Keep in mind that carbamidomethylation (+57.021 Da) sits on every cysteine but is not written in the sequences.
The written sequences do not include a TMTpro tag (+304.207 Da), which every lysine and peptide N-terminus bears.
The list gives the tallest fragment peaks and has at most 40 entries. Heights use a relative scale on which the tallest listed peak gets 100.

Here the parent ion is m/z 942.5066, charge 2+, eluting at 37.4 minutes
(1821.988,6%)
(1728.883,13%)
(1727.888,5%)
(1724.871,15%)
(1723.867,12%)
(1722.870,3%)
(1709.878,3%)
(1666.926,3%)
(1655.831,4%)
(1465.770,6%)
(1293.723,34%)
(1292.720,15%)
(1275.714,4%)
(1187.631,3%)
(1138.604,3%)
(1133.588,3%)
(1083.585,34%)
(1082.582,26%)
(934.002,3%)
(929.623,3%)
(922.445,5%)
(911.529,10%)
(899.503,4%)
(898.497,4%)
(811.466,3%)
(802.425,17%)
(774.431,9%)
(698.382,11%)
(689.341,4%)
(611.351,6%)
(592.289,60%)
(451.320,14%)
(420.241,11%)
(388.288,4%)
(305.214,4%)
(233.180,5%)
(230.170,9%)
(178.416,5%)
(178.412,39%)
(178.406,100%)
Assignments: 451.32 y1 +K | 611.35 y2 +C | 698.38 y3 +S | 811.47 y4 +L | 898.50 y5 +S | 1082.58 y7 +PS | 1292.72 y9 +PL | 420.24 b1 +D | 592.29 b3 +GD | 689.34 b4 +P | 802.43 b5 +L | 774.43 a5 | 305.21 intact tag | 899.50 y5 iso1 | 1083.59 y7 iso1
Proposed peptides:
1. DGDPLPSSLSCK, firm
Modified residues: only the fixed ones
Elemental formula: C68[13C]14H136N16[15N]4O27S
Theoretical neutral mass: 1882.9956 Da
Precursor mass error: +1.6 ppm
From protein: Diphosphomevalonate decarboxylase (MVD, P53602)
Protein positions: 98-109
Organism: Homo sapiens
Neutral mass: 1882.999 Da
Stretches of unproven order: G2-D3, P6-S7

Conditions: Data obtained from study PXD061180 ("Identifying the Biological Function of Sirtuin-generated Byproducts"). The sample analysed here came from Homo sapiens. Conditions of this sample: strain: HCT116; material: cell lysate; extract: soluble fraction after 48-58 °C heat gradient; multiplexed treatments: water control, O-acetyl-ADP-ribose, ADP-ribose, nicotinamide, NAD, AMP (1 mM each). Proteolysis was carried out with trypsin. Note that the data were acquired on Orbitrap Fusion Lumos with HCD fragmentation.